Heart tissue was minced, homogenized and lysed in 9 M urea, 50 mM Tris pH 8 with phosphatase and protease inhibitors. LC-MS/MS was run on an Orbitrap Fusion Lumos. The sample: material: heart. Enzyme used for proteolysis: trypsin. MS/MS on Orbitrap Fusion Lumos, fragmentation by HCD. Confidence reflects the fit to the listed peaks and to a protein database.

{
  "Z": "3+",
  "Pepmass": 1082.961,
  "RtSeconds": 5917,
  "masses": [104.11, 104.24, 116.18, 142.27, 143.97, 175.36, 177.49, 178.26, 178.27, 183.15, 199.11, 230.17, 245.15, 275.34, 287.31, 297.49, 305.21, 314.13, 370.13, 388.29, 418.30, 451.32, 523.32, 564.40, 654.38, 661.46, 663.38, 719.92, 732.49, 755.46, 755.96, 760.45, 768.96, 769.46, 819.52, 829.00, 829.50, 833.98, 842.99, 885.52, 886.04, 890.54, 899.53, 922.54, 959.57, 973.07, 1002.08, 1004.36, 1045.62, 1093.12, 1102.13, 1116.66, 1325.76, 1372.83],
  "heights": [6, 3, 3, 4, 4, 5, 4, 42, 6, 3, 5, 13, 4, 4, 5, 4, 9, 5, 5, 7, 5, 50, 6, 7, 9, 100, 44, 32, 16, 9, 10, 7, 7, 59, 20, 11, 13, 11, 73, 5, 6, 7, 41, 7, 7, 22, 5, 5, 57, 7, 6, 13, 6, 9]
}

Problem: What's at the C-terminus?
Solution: Lysine (K).

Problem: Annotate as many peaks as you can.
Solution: 305.21 cleaved tag, 314.13 int(PES), 451.32 y1, 523.32 y7++, 564.40 y2, 654.38 b6-H2O++, 661.46 y3, 663.38 b6++, 719.92 b7++, 732.49 y4, 760.45 b8-H2O++, 769.46 b8++, 819.52 y5, 833.98 b9-H2O++, 842.99 b9++, 890.54 b10-H2O++, 899.53 b10++, 973.07 b11++, 1045.62 y7, 1093.12 b13-NH3++, 1116.66 y8, 1325.76 b6

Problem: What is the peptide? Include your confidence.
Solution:
1) ESK(tmtpro)K(tmtpro)EDLVFIFWAPESAPLK(tmtpro) [0.99]

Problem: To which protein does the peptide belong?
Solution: Cofilin-2 (Cfl2, P45591), residues 93 to 112.

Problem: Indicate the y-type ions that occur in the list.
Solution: y1, y2, y3, y4, y5, y7 and y8.

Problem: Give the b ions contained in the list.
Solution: b6, b7, b8, b9, b10 and b11.

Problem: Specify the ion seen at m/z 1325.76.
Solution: That peak, m/z 1325.76, is b6: the first 6 residues (ESKKED), charge 1+.